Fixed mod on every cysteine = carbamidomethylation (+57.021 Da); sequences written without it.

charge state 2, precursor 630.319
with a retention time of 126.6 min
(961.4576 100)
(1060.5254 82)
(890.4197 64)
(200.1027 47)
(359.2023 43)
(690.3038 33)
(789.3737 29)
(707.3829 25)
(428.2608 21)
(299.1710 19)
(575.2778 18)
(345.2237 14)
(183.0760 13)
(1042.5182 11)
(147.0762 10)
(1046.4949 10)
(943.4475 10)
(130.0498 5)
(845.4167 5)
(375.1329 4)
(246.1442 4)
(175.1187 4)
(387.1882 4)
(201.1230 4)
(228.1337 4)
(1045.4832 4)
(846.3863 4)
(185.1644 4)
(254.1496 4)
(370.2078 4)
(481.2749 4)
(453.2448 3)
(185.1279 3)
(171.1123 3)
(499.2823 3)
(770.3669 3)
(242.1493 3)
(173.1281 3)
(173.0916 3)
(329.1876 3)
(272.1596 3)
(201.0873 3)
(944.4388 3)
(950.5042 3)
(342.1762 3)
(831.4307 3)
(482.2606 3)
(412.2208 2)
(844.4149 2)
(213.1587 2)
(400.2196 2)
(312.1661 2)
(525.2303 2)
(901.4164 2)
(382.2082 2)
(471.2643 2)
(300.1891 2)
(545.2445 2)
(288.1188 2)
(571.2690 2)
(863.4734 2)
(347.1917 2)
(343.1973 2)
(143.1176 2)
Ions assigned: y1 +R 175.1187, y3 +PS 359.2023, y5 +TD 575.2778, y6 +D 690.3038, y7 +V 789.3737, y8 +T 890.4197, y9 +A 961.4576, y10 +V 1060.5254, b2 +AQ 200.1027, b3 +V 299.1710, b4 +A 370.2078, b9 901.4164, y3-17 342.1762, y9-18 943.4475, y9-17 944.4388, y10-18 1042.5182, b2-17 183.0760, b5-18 453.2448, internal VA-28 143.1176, internal VA 171.1123, internal AT 173.0916, internal TV-28 173.1281, internal TV 201.1230, internal QV 228.1337, internal VAT-18 254.1496, internal VAT 272.1596, internal ATVD 387.1882, internal QVAT 400.2196
Top hit: AQVATVDTDPSR
Confidence: good
Runners-up: none
Modified residues: none
Molecular formula: C51H86N16O21
Calculated monoisotopic mass: 1258.6153 Da
Intensity explained: 75%
Cleavages seen: 8 of 11
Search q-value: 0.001
Measured neutral mass: 1258.623 Da

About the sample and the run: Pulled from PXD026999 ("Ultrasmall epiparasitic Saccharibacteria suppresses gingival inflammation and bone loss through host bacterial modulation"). The sample material stems from Schaalia odontolytica. Cells grown 24 h in BHI; SDS boiling, freeze-thaw and washes to purify cell walls; mutanolysin release of cell wall proteins; FASP trypsin digestion; C18 cleanup; nanoLC-MS/MS on Orbitrap Fusion. Experimental condition: material: cell wall; medium: brain heart infusion (BHI) broth; time: 24 h growth; extract: mutanolysin-released cell wall proteins. Cleavage enzyme: trypsin. Recorded on Orbitrap Fusion.